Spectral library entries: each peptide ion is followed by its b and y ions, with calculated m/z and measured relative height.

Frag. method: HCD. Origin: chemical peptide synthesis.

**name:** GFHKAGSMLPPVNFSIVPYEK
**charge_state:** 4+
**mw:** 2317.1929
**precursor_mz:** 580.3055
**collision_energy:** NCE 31
m/z,abundance,assignment
147.113,70,y1
205.097,20,b2
229.119,20,b7^3
268.639,30,y4^2
276.155,110,y2
318.174,10,y5^2
342.156,50,b3
342.845,40,b10^3
343.174,40,b7^2
375.195,20,b11^3
408.218,220,b12^3
408.695,50,b8^2
418.232,20,y7^2
439.219,70,y3
446.233,10,b13^3
465.237,500,b9^2
470.251,30,b4
513.763,460,b10^2
536.271,1000,y4
541.288,30,b5
548.787,30,y9^2
562.289,210,b11^2
598.322,70,y10^2
611.824,320,b12^2
635.340,420,y5
668.845,440,b13^2
685.342,30,b7
695.374,50,y12^2
742.379,60,b14^2
748.424,240,y6
751.916,40,y13^2
754.398,20,y20^3
785.895,90,b15^2
816.382,60,b8
835.456,310,y7
842.437,30,b16^2
889.463,10,y16^2
891.972,10,b17^2
929.466,280,b9
982.524,100,y8
1026.519,30,b10
1096.567,30,y9
$$$$

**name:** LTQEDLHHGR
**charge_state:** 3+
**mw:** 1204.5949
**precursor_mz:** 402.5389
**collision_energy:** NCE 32
m/z,abundance,assignment
175.119,150,y1
185.103,50,y3^2
215.139,130,b2
232.140,470,y2
253.633,310,y4^2
310.175,200,y5^2
367.688,120,y6^2
369.199,1000,y3
432.210,140,y7^2
496.239,70,y8^2
506.258,520,y4
516.249,30,b9^2
546.763,170,y9^2
587.267,20,b5
619.342,290,y5
734.369,270,y6
863.412,330,y7
$$$$

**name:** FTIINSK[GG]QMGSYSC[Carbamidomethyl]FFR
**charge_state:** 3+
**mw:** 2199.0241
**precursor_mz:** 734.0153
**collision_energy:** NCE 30
m/z,abundance,assignment
175.119,160,y1
249.123,600,b2
322.187,120,y2
362.207,120,b3
469.256,140,y3
475.292,60,b4
629.286,260,y4
716.318,600,y5
762.840,180,y11^2
806.356,280,y12^2
863.377,350,y13^2
879.382,370,y6
918.504,30,b7
919.919,320,y14^2
966.414,310,y7
976.461,440,y15^2
1023.435,1000,y8
1026.985,30,y16^2
1046.563,40,b8
1154.476,540,y9
1282.534,350,y10
1524.672,50,y11
1611.704,40,y12
1725.747,30,y13
$$$$

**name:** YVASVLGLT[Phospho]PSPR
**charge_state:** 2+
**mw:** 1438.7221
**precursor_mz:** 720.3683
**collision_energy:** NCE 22
m/z,abundance,assignment
263.139,280,b2
272.172,60,y2
334.176,180,b3
421.208,130,b4
456.257,320,y4
520.277,190,b5
589.302,180,y11^2
633.361,300,b6
637.271,280,y5
690.382,70,b7
750.355,140,y6
803.466,60,b8
807.376,1000,y7
920.460,890,y8
984.480,70,b9
1019.529,110,y9
1106.561,170,y10
1177.598,420,y11
$$$$

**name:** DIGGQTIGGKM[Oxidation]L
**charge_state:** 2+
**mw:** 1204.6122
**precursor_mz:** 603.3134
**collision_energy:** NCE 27
m/z,abundance,assignment
132.102,30,y1
229.118,430,b2
279.137,240,y2
286.140,160,b3
343.161,100,b4
407.232,90,y3
432.236,20,y8^2
460.747,10,y9^2
464.254,180,y4
471.220,120,b5
489.258,140,y10^2
521.275,1000,y5
537.766,90,b11^2
545.800,40,y11^2
572.267,170,b6
634.359,330,y6
685.352,100,b7
735.407,420,y7
742.373,30,b8
863.466,80,y8
920.487,150,y9
927.489,90,b10
977.508,870,y10
1074.525,30,b11
$$$$